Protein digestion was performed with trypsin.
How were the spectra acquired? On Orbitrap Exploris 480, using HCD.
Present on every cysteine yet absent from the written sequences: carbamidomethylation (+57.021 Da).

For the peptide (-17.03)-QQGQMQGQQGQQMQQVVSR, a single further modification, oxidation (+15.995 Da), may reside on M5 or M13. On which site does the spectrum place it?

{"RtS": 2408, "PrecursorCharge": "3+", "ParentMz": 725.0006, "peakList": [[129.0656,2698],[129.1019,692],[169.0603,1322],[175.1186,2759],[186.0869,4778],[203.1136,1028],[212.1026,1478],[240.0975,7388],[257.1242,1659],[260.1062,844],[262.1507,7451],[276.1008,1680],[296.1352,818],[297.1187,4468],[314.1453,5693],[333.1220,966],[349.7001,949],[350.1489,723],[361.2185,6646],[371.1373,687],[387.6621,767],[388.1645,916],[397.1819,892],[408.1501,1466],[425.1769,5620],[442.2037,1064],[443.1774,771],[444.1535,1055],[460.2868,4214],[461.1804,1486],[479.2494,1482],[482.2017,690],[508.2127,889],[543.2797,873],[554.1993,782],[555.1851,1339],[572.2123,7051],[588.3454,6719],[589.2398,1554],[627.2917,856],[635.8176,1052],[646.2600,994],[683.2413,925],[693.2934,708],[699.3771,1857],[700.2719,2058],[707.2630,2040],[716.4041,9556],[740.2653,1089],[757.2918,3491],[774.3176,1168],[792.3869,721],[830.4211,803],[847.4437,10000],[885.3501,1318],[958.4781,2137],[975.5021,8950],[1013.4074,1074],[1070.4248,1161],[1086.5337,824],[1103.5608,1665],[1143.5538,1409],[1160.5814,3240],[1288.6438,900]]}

The modification is placed on M5, which gives (-17.03)-QQGQM(+15.99)QGQQGQQMQQVVSR. Fits M5, not M13: b5 at 572.2123, y7 at 847.4437 and y8 at 975.5021.

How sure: 0.99
Ion assignments: y1 = 175.12; internal QG = 186.09; a2 = 212.10; b2 = 240.10; internal QQ = 257.12; internal QM = 260.11; y2 = 262.15; internal QM(+15.99) = 276.10; b3 = 297.12; internal QGQ = 314.15; internal GQM(+15.99) = 333.12; y6-H2O^2 = 349.70; y3 = 361.22; internal QQM = 388.16; a4 = 397.18; b4-NH3 = 408.15; b4 = 425.18; internal QGQQ = 442.20; y4 = 460.29; internal QGQM(+15.99) = 461.18; y8-H2O^2 = 479.25; b5-CH4SO = 508.21; y9-H2O^2 = 543.28; b5-H2O = 554.20; b5-NH3 = 555.19; b5 = 572.21; y5 = 588.35; y11-H2O^2 = 635.82; b6-NH3 = 683.24; b7-CH4SO = 693.29; y6-NH3 = 699.38; b6 = 700.27; y6 = 716.40; b7-NH3 = 740.27; b7 = 757.29; y14-H2O^2 = 792.39; y7-NH3 = 830.42; y7 = 847.44; b8 = 885.35; y8-NH3 = 958.48; y8 = 975.50; b9 = 1013.41; b10 = 1070.42; y9-NH3 = 1086.53; y9 = 1103.56; y10-NH3 = 1143.55; y10 = 1160.58; y11 = 1288.64